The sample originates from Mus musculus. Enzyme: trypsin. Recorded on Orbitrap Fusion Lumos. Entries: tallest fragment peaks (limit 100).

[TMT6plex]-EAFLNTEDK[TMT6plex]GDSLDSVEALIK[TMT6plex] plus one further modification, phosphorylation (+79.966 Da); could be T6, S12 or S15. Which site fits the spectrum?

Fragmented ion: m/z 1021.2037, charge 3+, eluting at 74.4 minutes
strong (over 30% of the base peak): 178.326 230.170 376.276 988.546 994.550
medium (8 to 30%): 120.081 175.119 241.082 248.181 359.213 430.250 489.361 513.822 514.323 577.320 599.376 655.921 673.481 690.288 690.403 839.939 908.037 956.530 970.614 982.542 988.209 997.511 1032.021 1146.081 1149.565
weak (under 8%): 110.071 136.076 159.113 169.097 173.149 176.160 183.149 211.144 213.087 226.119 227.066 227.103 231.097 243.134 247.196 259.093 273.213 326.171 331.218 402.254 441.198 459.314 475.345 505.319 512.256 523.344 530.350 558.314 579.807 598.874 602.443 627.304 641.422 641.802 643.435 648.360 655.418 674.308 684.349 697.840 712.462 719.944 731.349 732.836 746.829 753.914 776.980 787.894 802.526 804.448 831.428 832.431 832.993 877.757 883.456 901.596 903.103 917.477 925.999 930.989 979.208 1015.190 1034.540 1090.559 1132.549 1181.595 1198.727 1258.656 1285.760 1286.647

Site = S15; peptide = [TMT6plex]-EAFLNTEDK[TMT6plex]GDSLDS[Phospho]VEALIK[TMT6plex]. Supporting ion data: b_12++ at 883.456 and b_14++ at 997.511. Fit: S15, not S12. Ion(s) b_11++ at 839.939, b_14++ at 997.511 and b_8 at 1149.565: match for S15, no match for T6.

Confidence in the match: near certain, 99%
Peak labels: imm F (120.081); int(TE-H2O) (213.087); intact tag (230.170); int(TE) (231.097); a_1 (331.218); b_1 (359.213); y_1 (376.276); a_2 (402.254); b_2 (430.250); y_2 (489.361); b_3 (577.320); y_3 (602.443); y_4 (673.481); b_4 (690.403); b_9++ (753.914); y_5 (802.526); b_5 (804.448); b_11-NH3++ (831.428); b_11++ (839.939); b_12++ (883.456); y_6 (901.596); y_13-H3PO4++ (908.037); b_13-H2O++ (930.989); y_7-H3PO4 (970.614); precursor-H3PO4+++ (988.546); b_14++ (997.511); b_15-H3PO4++ (1032.021); b_7 (1034.540); b_17-H3PO4++ (1146.081); b_8 (1149.565); b_18-H3PO4++ (1181.595); y_9-H3PO4 (1198.727); y_10-H3PO4 (1285.760)